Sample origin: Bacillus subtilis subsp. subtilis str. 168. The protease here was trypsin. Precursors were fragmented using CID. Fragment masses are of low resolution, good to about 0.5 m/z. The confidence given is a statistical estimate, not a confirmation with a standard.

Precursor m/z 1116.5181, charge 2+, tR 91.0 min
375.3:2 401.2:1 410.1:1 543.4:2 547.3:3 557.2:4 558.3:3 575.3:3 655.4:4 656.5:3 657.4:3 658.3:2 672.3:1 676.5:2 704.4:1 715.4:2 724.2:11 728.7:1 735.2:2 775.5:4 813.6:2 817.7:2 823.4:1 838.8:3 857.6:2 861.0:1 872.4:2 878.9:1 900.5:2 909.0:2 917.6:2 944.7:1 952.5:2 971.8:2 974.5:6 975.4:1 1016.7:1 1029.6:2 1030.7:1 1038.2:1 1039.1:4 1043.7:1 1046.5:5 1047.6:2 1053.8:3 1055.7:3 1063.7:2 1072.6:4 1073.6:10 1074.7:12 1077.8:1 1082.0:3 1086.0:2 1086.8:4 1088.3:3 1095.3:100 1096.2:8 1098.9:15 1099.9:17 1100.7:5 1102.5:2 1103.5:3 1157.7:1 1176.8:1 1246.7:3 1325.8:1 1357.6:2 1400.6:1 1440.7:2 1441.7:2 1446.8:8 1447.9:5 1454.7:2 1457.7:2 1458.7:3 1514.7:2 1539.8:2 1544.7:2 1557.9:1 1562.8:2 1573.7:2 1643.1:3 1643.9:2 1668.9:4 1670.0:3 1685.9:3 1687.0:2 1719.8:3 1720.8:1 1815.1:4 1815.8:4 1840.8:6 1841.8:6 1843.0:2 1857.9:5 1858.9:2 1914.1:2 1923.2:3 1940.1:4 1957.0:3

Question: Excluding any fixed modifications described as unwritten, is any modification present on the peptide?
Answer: Yes, this peptide carries carbamylation on the N-terminus.

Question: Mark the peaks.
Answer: {"y13^2": 724.2, "y13": 1446.8, "b17-NH3 isotope": 1841.8, "b17-NH3": 1840.8, "y13 isotope": 1447.9, "b17": 1857.9, "y9": 1046.5, "b15-NH3": 1668.9, "y7": 775.5, "y5": 547.3, "y11": 1246.7, "b15": 1685.9, "y16": 1719.8, "b18": 1957.0, "b15-NH3 isotope": 1670.0, "b13": 1457.7, "b17 isotope": 1858.9, "y9 isotope": 1047.6, "y3": 375.3, "b13-NH3": 1440.7, "b8": 857.6, "b15 isotope": 1687.0, "b13-NH3 isotope": 1441.7, "y16 isotope": 1720.8}

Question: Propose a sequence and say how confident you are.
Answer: (+43.01)-LEINGTDAEAERDVEGDVEK (good)

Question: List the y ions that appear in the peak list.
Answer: y3, y5, y7, y9, y11, y13 and y16.

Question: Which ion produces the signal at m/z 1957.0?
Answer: That's b18 at m/z 1957.0, in other words the first 18 residues (LEINGTDAEAERDVEGDV), charge 1+.